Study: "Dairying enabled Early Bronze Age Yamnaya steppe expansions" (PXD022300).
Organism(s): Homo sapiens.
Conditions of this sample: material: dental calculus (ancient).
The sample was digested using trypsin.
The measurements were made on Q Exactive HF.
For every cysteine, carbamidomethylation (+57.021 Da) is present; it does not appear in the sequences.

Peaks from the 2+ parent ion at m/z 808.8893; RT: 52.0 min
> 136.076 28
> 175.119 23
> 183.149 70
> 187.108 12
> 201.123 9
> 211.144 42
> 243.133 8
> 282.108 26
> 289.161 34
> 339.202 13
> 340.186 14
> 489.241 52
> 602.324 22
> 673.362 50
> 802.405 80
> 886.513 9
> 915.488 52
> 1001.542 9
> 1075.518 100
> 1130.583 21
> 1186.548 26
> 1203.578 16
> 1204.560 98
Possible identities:
1. DSPIQCIQ[Deamidated]AIAENR via the M+1 peak, 0.85
2. anything else, 0.15
Chemical formula: C66H110N20O25S
Theoretical neutral mass: 1614.7672 Da
Protein match: Lactotransferrin (LTF, P02788)
Location: 59-72
Neutral mass: 1615.764 Da (M+1 peak)
Residues whose order the peaks leave open: D1-I4, A11-E12
What each peak is: y9 = 1075.518; y7 = 802.405; internal PI-CO = 183.149; y8 = 915.488; y4 = 489.241; y6 = 673.362; internal PI = 211.144; y2 = 289.161; b3-H2O = 282.108; y10-NH3 = 1186.548; y1 = 175.119; y5 = 602.324; y10 = 1203.578; internal PIQ = 339.202; internal IQ[Deamidated] = 243.133